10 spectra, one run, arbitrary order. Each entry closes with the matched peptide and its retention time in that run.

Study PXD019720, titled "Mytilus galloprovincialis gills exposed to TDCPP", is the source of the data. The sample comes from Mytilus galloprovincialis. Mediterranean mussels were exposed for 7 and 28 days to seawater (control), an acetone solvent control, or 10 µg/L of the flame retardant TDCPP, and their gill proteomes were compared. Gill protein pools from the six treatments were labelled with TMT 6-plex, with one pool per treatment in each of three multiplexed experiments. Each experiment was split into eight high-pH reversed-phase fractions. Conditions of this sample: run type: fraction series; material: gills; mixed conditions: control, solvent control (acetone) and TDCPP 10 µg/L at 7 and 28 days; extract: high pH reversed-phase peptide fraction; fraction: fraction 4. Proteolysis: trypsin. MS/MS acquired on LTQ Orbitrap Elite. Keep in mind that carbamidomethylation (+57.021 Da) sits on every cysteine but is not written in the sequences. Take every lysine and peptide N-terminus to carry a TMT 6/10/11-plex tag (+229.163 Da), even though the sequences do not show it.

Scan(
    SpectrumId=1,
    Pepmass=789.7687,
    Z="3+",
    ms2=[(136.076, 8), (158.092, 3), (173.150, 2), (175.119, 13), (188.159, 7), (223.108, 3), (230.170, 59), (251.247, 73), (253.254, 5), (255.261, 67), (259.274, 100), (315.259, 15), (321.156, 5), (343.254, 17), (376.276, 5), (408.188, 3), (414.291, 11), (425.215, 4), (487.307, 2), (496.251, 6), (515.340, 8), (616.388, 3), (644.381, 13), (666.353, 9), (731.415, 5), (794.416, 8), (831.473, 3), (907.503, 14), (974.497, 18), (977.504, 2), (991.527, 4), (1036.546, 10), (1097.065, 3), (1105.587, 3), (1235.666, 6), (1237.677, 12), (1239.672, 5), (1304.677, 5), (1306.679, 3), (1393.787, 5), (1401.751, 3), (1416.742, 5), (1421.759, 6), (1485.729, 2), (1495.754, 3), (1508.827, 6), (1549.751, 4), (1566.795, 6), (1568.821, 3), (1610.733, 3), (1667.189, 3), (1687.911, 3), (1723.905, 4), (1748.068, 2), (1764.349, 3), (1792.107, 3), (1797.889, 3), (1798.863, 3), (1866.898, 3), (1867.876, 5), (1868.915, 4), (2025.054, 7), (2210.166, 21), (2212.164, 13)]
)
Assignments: y1 = 175.119 | y3 = 425.215 | y4 = 496.251 | y6 = 666.353 | y7 = 794.416 | y8 = 907.503 | y9 = 1036.546 | y10 = 1393.787 | y11 = 1508.827 | y13 = 1723.905 | y15(2+) = 977.504 | y16 = 2025.054 | b1 = 343.254 | b2 = 414.291 | b3 = 515.340 | b4 = 644.381 | b5 = 731.415 | b7 = 974.497 | y1-NH3 = 158.092 | y2-NH3 = 321.156 | y3-NH3 = 408.188 | a1 = 315.259 | a4 = 616.388 | imm(Y) = 136.076 | tag ion = 230.170
Call: LATESQDKELQGIASYR
P(correct): 99%
Runners-up: none
tR = 117.2 min

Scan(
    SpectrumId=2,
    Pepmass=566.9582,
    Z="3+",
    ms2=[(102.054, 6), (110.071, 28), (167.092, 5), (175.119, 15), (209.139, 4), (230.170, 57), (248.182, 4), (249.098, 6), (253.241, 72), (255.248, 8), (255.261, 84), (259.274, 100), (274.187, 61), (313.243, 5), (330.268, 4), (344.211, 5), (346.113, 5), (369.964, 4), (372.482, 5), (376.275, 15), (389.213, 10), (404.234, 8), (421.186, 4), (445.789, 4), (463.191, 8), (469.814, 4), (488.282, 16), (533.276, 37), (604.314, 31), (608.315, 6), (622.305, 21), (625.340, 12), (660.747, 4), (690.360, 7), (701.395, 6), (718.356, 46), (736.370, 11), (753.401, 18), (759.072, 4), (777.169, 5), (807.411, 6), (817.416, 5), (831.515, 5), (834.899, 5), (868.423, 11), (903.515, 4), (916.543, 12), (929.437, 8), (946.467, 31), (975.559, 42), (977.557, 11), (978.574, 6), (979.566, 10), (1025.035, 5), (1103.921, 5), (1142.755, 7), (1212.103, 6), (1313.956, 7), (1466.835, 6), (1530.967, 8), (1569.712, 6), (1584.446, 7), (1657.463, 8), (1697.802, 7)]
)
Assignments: y1 = 175.119 | y2 = 274.187 | y3 = 389.213 | y4 = 488.282 | y5 = 625.340 | y6 = 753.401 | y7 = 868.423 | b2 = 404.234 | b3 = 533.276 | b4 = 604.314 | b5 = 718.356 | b7 = 946.467 | y5-NH3 = 608.315 | y6-NH3 = 736.370 | b7-NH3 = 929.437 | a5 = 690.360 | imm(E) = 102.054 | imm(H) = 110.071 | tag ion = 230.170
Call: SSEANLDQHVDVR
P(correct): 99%
Runners-up: none
tR = 60.6 min

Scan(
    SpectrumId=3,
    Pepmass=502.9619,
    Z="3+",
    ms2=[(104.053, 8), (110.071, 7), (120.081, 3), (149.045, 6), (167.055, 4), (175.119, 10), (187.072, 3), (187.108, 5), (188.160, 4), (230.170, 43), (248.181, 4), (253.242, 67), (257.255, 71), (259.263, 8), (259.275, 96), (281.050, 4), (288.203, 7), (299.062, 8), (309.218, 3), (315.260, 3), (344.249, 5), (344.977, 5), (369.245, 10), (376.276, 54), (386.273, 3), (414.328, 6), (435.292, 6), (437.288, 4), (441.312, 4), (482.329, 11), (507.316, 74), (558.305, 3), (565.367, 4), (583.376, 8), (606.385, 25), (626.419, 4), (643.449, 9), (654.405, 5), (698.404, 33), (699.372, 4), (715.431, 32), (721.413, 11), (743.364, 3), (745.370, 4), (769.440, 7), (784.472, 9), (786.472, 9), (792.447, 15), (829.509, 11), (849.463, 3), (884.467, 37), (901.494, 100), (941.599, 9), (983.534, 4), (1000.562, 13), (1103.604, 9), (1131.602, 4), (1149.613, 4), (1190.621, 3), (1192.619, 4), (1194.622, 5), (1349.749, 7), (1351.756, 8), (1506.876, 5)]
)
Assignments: y1 = 376.276 | y2 = 507.316 | y3 = 606.385 | y4 = 721.413 | y5 = 792.447 | b1 = 386.273 | b4 = 715.431 | b5 = 786.472 | b6 = 901.494 | b7 = 1000.562 | b8 = 1131.602 | y8-H2O = 1103.604 | b2-NH3 = 482.329 | b3-NH3 = 583.376 | b4-NH3 = 698.404 | b5-NH3 = 769.440 | b6-NH3 = 884.467 | b7-NH3 = 983.534 | prec = 1506.876 | internal DA = 187.072 | imm(M) = 104.053 | tag ion = 230.170
Call: RLTDADVMK
P(correct): 99%
Runners-up: none
tR = 83.3 min

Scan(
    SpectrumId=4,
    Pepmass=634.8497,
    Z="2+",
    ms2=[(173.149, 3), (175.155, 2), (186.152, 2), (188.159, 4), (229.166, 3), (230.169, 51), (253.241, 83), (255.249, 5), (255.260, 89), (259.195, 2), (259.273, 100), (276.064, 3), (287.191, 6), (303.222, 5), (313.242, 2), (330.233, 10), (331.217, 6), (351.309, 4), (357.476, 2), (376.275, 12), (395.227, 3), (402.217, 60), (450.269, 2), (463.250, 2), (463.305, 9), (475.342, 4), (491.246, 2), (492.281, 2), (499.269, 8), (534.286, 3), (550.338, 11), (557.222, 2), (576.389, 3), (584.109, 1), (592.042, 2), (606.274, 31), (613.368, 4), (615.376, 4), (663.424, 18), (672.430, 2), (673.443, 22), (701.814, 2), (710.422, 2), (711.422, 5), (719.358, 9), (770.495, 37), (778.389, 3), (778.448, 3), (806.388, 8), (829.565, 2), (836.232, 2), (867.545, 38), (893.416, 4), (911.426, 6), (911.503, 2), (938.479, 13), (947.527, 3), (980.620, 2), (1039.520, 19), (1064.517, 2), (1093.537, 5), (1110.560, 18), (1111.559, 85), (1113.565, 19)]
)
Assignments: y1 = 376.275 | y2 = 463.305 | y3 = 550.338 | y4 = 663.424 | y5 = 778.448 | y6 = 938.479 | b1 = 331.217 | b2 = 491.246 | b3 = 606.274 | b4 = 719.358 | b5 = 806.388 | b6 = 893.416 | a1 = 303.222 | a2 = 463.250 | a5 = 778.389 | tag ion = 230.169
Call: TCDLSSK
P(correct): 98%
Runners-up: none
tR = 63.9 min

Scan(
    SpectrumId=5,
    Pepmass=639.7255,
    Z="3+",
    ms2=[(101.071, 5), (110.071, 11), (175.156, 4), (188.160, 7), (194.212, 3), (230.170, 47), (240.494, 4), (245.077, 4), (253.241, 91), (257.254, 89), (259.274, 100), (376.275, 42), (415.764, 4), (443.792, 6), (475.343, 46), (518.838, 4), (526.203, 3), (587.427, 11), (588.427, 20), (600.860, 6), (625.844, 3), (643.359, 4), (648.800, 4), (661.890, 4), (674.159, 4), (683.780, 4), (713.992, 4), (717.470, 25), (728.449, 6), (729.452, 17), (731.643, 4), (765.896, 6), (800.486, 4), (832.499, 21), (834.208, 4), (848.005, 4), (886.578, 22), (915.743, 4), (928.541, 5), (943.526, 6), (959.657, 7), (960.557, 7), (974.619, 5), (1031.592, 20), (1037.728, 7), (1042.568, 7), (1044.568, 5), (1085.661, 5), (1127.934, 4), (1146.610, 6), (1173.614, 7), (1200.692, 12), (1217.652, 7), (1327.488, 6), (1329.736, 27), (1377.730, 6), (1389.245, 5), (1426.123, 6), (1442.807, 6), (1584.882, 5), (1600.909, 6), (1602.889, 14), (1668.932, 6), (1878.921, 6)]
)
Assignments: y1 = 376.275 | y2 = 475.343 | y3 = 588.427 | y4 = 717.470 | y5 = 832.499 | y6 = 960.557 | y7 = 1031.592 | y8 = 1146.610 | y9 = 1217.652 | b1 = 587.427 | b4 = 886.578 | b4(2+) = 443.792 | b6 = 1085.661 | b7 = 1200.692 | b7(2+) = 600.860 | b8 = 1329.736 | b9 = 1442.807 | y6-NH3 = 943.526 | imm(Q) = 101.071 | tag ion = 230.170
Call: KLADAQDEIVK
P(correct): 99%
Runners-up: none
tR = 99.7 min

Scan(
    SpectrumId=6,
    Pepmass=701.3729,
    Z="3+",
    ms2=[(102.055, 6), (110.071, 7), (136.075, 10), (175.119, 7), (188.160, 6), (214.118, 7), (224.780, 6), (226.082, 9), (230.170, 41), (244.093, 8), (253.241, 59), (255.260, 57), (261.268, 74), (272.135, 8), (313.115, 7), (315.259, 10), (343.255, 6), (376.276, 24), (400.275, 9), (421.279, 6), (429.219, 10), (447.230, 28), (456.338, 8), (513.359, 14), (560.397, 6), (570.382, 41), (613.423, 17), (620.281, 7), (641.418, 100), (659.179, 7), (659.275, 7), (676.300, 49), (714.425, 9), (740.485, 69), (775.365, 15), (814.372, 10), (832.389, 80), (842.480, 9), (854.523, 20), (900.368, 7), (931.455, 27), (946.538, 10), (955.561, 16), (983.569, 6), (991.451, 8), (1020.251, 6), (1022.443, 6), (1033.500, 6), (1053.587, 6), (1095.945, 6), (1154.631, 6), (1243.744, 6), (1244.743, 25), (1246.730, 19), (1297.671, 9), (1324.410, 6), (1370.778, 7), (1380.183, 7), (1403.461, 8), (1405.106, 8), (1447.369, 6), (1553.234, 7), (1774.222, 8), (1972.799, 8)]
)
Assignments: y1 = 175.119 | y5 = 447.230 | y8 = 676.300 | y9 = 775.365 | y10 = 832.389 | y11 = 931.455 | b2 = 400.275 | b3 = 513.359 | b4 = 570.382 | b5 = 641.418 | b6 = 740.485 | b7 = 854.523 | b8 = 983.569 | y3-NH3 = 272.135 | y5-H2O = 429.219 | y8-NH3 = 659.275 | y10-H2O = 814.372 | b10-NH3 = 1154.631 | a5 = 613.423 | internal VN = 214.118 | internal NE-H2O = 226.082 | internal NE = 244.093 | imm(E) = 102.055 | tag ion = 230.170
Call: GLIGAVNESTVGVGGDSAGGR
P(correct): 99%
Runners-up: none
tR = 124.9 min

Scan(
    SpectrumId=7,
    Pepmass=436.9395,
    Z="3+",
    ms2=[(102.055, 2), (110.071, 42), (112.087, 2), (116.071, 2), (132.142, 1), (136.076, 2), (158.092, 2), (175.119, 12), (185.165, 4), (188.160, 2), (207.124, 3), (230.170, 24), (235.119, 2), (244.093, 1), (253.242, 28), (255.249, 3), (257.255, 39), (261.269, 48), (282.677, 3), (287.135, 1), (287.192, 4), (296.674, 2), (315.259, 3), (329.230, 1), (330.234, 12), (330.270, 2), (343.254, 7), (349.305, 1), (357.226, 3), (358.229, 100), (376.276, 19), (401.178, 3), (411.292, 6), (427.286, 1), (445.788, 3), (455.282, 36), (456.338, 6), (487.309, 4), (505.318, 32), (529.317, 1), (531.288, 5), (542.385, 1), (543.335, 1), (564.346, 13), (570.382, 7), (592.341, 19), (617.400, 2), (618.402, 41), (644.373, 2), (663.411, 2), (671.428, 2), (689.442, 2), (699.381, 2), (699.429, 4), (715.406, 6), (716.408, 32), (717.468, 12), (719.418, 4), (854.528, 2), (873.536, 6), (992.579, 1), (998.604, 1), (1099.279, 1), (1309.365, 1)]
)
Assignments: y1 = 376.276 | y2 = 505.318 | y3 = 618.402 | y4 = 717.468 | y5 = 854.528 | b1 = 287.192 | b2 = 358.229 | b3 = 455.282 | b4 = 592.341 | b4(2+) = 296.674 | y2-H2O = 487.309 | a2 = 330.234 | a3 = 427.286 | a4 = 564.346 | internal PH-CO = 207.124 | internal PH = 235.119 | imm(E) = 102.055 | imm(H) = 110.071 | tag ion = 230.170
Call: GAPHVIEK
P(correct): 99%
Runners-up: none
tR = 59.3 min

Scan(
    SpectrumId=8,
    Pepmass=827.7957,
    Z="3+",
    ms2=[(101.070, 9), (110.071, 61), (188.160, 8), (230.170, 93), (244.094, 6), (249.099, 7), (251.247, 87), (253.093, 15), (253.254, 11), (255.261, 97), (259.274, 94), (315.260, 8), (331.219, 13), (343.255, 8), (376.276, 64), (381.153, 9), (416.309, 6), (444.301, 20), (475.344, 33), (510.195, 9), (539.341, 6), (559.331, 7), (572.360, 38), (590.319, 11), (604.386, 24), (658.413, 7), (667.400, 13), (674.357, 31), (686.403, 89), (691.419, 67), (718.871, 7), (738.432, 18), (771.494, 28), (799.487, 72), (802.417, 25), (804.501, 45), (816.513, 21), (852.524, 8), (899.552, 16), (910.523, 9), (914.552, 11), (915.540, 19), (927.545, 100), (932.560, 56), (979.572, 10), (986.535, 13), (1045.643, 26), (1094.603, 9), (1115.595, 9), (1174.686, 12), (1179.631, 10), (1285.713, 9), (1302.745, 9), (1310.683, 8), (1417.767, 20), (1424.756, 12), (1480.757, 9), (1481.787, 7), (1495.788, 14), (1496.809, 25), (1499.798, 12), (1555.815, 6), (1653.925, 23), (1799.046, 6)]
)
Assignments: y1 = 376.276 | y2 = 475.344 | y3 = 604.386 | y4 = 691.419 | y5 = 804.501 | y6 = 932.560 | y7 = 1045.643 | y8 = 1174.686 | y9 = 1302.745 | y10 = 1417.767 | b1 = 331.219 | b2 = 444.301 | b3 = 572.360 | b4 = 686.403 | b5 = 799.487 | b6 = 927.545 | b8 = 1179.631 | b8(2+) = 590.319 | b10(2+) = 718.871 | y6-H2O = 914.552 | y6-NH3 = 915.540 | y9-NH3 = 1285.713 | b6-NH3 = 910.523 | a2 = 416.309 | a5 = 771.494 | a6 = 899.552 | internal DQ = 244.094 | internal HD = 253.093 | internal QHD = 381.153 | internal HDQE = 510.195 | imm(Q) = 101.070 | imm(H) = 110.071 | tag ion = 230.170
Call: TIQNLQHDQEIQLSEVK
P(correct): 99%
Runners-up: none
tR = 120.8 min

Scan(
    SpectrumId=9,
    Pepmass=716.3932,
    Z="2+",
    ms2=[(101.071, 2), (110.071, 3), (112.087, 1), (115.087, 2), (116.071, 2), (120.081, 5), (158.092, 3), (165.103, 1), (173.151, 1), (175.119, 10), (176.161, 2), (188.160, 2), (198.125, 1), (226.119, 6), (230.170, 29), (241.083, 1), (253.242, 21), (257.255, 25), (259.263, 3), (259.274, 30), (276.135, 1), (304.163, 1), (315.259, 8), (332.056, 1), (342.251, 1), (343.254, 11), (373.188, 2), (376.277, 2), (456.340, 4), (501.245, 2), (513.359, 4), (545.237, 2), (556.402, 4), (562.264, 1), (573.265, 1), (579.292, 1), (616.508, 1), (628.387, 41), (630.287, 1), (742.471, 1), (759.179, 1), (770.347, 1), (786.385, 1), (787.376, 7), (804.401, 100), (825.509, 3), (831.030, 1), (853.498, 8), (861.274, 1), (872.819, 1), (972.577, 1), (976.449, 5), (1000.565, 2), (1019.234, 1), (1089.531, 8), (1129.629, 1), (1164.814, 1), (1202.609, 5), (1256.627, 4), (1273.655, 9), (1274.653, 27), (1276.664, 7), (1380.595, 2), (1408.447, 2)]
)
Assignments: y1 = 175.119 | y2 = 304.163 | y4 = 579.292 | y6 = 804.401 | y8 = 976.449 | y9 = 1089.531 | b1 = 343.254 | b2 = 456.340 | b3 = 513.359 | b4 = 628.387 | b6 = 853.498 | b7 = 1000.565 | y1-NH3 = 158.092 | y4-NH3 = 562.264 | y6-H2O = 786.385 | y6-NH3 = 787.376 | a1 = 315.259 | a6 = 825.509 | a7 = 972.577 | internal PQ-CO = 198.125 | internal PQ = 226.119 | internal QF = 276.135 | internal PQF = 373.188 | internal PQFQ = 501.245 | internal PQFQE = 630.287 | imm(Q) = 101.071 | imm(R-NH3) = 112.087 | imm(F) = 120.081 | tag ion = 230.170
Call: LLGDPQFQER
P(correct): 99%
Runners-up: none
tR = 118.2 min

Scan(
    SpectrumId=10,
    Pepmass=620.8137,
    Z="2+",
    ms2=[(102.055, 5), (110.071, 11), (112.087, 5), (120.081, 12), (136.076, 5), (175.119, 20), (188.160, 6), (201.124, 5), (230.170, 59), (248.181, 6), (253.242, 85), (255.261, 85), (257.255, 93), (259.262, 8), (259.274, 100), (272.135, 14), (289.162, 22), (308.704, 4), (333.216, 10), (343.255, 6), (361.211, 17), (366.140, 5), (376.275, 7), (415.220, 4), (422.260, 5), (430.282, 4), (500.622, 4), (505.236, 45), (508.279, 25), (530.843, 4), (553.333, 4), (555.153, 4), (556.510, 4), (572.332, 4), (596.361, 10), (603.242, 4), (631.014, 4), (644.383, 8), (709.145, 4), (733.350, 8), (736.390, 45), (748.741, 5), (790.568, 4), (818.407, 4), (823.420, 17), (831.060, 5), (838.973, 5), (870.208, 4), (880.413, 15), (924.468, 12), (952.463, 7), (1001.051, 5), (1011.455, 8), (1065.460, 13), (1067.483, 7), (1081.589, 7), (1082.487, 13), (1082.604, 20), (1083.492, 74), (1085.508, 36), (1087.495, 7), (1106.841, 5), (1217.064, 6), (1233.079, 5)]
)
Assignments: y1 = 175.119 | y2 = 289.162 | y4 = 505.236 | y6 = 733.350 | y7 = 880.413 | b1 = 361.211 | b2 = 508.279 | b4 = 736.390 | b5 = 823.420 | b6 = 952.463 | y2-NH3 = 272.135 | y5-NH3 = 603.242 | a1 = 333.216 | a6 = 924.468 | imm(E) = 102.055 | imm(R-NH3) = 112.087 | imm(F) = 120.081 | tag ion = 230.170
Call: MFLDSENR
P(correct): 99%
Runners-up: none
tR = 103.2 min